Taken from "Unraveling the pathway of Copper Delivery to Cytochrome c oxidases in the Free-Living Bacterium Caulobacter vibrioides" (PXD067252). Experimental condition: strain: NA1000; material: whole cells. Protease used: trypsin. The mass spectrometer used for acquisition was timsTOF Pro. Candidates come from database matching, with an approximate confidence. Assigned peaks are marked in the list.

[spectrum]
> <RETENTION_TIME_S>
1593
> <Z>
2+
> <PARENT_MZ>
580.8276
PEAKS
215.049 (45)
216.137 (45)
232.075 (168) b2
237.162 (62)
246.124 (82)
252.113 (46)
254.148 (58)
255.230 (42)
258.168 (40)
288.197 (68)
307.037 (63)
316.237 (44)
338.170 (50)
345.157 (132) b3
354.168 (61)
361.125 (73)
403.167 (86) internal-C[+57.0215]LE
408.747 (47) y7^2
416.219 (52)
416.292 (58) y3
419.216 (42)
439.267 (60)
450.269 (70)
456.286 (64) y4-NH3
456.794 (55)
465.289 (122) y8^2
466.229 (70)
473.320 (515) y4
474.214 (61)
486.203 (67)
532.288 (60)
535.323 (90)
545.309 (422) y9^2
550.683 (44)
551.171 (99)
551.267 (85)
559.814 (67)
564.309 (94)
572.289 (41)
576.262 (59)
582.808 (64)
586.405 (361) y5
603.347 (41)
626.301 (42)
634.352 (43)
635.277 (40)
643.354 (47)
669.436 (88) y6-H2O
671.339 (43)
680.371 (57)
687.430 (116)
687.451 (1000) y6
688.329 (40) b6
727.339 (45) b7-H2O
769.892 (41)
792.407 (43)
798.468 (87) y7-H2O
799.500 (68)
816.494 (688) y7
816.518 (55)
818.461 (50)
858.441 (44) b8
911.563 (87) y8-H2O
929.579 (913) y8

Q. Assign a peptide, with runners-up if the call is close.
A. AC[+57.0215]LETIGLKR
Certainty: 0.99
Not ruled out: none

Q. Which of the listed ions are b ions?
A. b2, b3, b6 and b8.

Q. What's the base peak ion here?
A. Peak at m/z 687.451, assigned y6: the last 6 residues (TIGLKR), charge 1+.

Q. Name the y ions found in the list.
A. y3, y4, y5, y6, y7, y8 and y9.

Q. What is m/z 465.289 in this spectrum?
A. What appears at m/z 465.289 is y8^2, namely the last 8 residues (LETIGLKR), charge 2+.